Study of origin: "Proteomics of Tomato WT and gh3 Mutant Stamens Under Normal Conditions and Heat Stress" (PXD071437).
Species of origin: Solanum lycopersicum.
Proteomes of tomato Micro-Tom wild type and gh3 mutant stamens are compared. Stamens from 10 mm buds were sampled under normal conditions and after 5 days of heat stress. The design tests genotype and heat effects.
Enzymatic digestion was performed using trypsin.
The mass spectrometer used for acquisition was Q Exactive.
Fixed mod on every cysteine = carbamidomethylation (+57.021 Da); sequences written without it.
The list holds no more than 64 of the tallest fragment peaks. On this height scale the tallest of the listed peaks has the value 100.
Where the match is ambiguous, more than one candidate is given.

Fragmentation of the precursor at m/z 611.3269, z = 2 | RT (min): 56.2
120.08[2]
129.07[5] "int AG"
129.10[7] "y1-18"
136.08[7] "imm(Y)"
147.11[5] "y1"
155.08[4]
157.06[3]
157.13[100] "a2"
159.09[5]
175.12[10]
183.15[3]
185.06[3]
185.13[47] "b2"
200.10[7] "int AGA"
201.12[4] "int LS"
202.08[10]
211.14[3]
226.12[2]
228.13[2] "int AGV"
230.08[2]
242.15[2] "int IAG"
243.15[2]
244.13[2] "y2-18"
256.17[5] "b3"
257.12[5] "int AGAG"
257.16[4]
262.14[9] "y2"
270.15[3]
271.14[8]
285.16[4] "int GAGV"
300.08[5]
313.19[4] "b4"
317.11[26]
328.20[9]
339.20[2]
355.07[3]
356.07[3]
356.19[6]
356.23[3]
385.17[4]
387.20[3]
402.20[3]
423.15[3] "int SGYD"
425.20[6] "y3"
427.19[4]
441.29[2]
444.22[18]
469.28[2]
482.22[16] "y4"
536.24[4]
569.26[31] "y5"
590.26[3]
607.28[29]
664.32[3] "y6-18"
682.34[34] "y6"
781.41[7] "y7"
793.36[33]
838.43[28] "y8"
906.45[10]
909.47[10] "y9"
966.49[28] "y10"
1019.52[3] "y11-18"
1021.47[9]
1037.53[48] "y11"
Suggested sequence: AIAGAGVLSGYDK 0.99
Mods: none; Mass error: -0.7 ppm; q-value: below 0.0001; Measured neutral mass: 1220.639 Da; Order not fixed by the main ion series: A1-I2